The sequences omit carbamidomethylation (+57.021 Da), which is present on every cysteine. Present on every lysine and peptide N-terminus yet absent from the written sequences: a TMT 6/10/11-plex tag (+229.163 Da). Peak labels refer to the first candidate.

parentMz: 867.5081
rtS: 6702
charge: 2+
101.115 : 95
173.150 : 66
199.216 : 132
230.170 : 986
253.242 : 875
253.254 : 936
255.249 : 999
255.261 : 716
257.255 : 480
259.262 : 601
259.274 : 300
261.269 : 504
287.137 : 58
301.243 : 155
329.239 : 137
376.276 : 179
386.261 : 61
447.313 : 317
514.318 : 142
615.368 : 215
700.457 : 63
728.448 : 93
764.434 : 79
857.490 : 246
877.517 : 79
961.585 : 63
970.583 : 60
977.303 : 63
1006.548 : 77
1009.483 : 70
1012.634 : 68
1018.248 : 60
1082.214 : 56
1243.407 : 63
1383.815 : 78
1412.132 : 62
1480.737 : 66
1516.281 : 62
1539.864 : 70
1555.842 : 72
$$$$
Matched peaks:
376.276: y1
447.313: y2
764.434: y5
877.517: y6
1006.548: y7
329.239: b1
386.261: b2
514.318: b3
615.368: b4
728.448: b5
857.490: b6
970.583: b7
301.243: a1
700.457: a5
230.170: cleaved tag
Shortlist:
1. VGQTIELTTDAK [99%]
Molecular formula: C70[13C]8H134N16[15N]2O25 | Explained intensity: 30% | Bonds covered: 9 of 11 | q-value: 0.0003 | Species: Mytilus galloprovincialis | Observed mass: 1733.002 Da

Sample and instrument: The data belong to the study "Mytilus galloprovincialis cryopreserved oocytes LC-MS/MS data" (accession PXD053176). Organism(s): Mytilus galloprovincialis. Enzymatic digestion was performed using trypsin. MS/MS acquired on LTQ Orbitrap Elite.